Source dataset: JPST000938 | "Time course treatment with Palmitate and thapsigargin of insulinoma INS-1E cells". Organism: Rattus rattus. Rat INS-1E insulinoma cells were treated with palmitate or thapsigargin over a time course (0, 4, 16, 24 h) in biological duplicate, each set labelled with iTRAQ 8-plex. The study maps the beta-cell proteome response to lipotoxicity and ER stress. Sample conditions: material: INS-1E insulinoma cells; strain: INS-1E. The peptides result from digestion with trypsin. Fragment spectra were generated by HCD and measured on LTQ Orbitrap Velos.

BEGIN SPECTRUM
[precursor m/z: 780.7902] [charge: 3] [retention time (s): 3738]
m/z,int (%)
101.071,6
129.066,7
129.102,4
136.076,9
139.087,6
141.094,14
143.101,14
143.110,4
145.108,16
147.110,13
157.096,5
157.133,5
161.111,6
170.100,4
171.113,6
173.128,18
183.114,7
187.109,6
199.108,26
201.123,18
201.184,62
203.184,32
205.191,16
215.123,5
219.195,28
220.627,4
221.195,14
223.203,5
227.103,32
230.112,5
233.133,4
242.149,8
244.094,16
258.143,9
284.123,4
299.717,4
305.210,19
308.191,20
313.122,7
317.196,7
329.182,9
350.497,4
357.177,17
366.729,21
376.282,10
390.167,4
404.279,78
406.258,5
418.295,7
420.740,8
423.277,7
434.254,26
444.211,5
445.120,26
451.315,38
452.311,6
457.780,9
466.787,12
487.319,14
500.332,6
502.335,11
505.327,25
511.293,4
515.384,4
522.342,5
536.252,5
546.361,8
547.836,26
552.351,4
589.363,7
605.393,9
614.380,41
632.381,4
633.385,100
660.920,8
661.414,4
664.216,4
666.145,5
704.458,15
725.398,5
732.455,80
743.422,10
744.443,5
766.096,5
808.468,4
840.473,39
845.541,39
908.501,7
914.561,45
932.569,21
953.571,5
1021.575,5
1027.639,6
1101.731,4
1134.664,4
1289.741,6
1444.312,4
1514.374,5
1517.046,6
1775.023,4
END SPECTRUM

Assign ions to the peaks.
451.315 y1 | 614.380 y2 | 743.422 y3 | 840.473 y4 | 420.740 y4^2 | 404.279 b1 | 505.327 b2 | 633.385 b3 | 732.455 b4 | 845.541 b5 | 932.569 b6 | 487.319 b2-H2O | 914.561 b6-H2O | 1027.639 b7-H2O | 376.282 a1 | 605.393 a3 | 704.458 a4 | 129.066 int GA | 171.113 int LG | 173.128 int LS-CO | 183.114 int LS-H2O | 199.108 int PE-CO | 201.123 int LS | 227.103 int PE | 230.112 int TQ | 242.149 int LGA | 244.094 int GAD | 258.143 int SLG | 329.182 int TQV | 357.177 int LGAD | 390.167 int PEY | 101.071 Q immonium | 136.076 Y immonium | 305.210 intact tag | 452.311 y1 iso1

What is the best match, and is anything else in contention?
[iTRAQ8plex]-VTQVLSLGADVLPEYK[iTRAQ8plex]
Confidence: near certain, 99%

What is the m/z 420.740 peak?
m/z 420.740: y4^2, the last 4 residues (PEYK), charge 2+.

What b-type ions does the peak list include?
b1, b2, b3, b4, b5 and b6.

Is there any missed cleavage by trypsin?
Zero.